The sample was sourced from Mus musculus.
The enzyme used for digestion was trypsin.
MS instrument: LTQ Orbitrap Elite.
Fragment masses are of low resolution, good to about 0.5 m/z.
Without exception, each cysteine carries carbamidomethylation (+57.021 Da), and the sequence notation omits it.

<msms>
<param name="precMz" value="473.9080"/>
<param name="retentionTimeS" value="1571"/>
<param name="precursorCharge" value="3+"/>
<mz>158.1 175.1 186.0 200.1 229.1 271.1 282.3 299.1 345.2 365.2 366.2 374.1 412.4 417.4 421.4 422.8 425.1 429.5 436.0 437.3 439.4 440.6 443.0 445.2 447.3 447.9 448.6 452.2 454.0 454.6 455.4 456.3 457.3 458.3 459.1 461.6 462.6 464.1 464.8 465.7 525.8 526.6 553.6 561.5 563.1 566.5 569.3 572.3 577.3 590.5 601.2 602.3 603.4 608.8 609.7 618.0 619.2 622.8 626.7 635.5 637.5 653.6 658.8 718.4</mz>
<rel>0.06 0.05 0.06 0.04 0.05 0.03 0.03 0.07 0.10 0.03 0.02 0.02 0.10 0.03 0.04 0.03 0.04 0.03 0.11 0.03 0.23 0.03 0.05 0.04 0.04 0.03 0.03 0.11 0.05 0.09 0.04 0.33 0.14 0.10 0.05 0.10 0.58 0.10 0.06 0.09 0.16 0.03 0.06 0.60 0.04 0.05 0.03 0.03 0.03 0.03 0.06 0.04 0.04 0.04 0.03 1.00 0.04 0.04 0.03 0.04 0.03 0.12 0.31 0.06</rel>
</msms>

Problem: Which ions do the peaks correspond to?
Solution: 601.2: y5, 525.8: y9^2+, 561.5: y10^2+ +A, 618.0: y11^2+ +L, 412.4: y11^3+, 653.6: y12^2+ +A, 436.0: y12^3+, 186.0: b2 +NA, 299.1: b3 +L, 158.1: a2

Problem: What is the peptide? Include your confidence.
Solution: NALAHALQSSRHD
Certainty: 99%

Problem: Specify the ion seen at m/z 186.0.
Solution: The identity of the m/z 186.0 peak is b2: the first 2 residues (NA), charge 1+.

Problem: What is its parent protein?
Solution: Myosin-2 (Myh2, G3UW82), residues 1334 to 1346 (other genes whose proteins hold it: 4).

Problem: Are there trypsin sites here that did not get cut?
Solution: Total missed: 1 (after R11).

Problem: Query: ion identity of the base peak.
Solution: m/z 618.0 corresponds to y11^2+, i.e. the last 11 residues (LAHALQSSRHD), charge 2+.